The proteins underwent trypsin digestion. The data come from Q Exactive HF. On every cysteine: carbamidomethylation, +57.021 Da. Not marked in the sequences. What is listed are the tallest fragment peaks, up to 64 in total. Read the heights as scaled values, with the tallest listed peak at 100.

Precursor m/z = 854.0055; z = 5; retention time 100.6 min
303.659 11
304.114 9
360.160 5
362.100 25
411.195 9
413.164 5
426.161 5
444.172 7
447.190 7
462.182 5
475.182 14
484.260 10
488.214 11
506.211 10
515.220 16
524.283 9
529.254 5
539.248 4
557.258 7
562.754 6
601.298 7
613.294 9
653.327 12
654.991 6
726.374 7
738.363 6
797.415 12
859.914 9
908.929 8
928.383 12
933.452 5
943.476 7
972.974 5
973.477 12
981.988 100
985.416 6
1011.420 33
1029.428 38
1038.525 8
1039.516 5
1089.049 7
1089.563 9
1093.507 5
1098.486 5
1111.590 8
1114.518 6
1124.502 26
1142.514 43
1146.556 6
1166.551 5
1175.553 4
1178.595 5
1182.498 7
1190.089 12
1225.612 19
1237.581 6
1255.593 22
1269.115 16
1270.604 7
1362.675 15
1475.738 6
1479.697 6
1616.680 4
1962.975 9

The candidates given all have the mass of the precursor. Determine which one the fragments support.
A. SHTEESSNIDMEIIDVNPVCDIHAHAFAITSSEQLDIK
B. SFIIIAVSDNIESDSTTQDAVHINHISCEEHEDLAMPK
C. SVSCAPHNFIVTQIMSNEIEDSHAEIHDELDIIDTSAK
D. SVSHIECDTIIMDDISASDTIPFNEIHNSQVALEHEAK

Select D (SVSHIECDTIIMDDISASDTIPFNEIHNSQVALEHEAK).

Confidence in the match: 99%
Fragment assignments:
  304.114 internal SDT
  360.160 internal IMD
  362.100 internal MDD
  411.195 b4
  475.182 internal IMDD
  484.260 y4
  488.214 internal PFNE
  506.211 b9-H2O++
  515.220 b9++
  524.283 b5
  562.754 b10-H2O++
  601.298 internal PFNEI
  613.294 y5
  653.327 b6
  654.991 y17+++
  726.374 y6
  797.415 y7
  859.914 y15++
  928.383 b8
  933.452 y16++
  972.974 y17-H2O++
  973.477 y17-NH3++
  981.988 y17++
  1011.420 b9-H2O
  1029.428 b9
  1038.525 y18++
  1089.049 y19++
  1111.590 y10
  1114.518 a10
  1124.502 b10-H2O
  1142.514 b10
  1146.556 y20++
  1190.089 y21++
  1225.612 y11
  1237.581 b11-H2O
  1255.593 b11
  1269.115 y23++
  1362.675 y12
  1475.738 y13
  1616.680 b14
  1962.975 y17